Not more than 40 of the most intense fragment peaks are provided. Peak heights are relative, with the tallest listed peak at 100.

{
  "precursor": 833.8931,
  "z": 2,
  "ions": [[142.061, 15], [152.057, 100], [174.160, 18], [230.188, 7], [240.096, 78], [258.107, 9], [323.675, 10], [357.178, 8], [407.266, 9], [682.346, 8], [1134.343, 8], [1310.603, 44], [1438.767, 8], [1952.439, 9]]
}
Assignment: [Acetyl]-SQVTSEDQDDLFLK [60%] / something unlisted [40%]
Observed mass: 1665.772 Da
Marked peaks: 240.10 b2-H2O+; 258.11 b2+; 357.18 b3+; 407.27 y3+; 1310.60 y11+

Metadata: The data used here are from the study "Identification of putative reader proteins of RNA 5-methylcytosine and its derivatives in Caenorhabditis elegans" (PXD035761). The sample material stems from Caenorhabditis elegans. Sample conditions: material: whole worm lysate, RNA bait pulldown; time: gravid adult; medium: NGM plates with E. coli HB101. Proteins were subjected to digestion with trypsin. Tandem mass spectra were obtained on Q Exactive. Note that fragments of known charge are reported as if singly charged.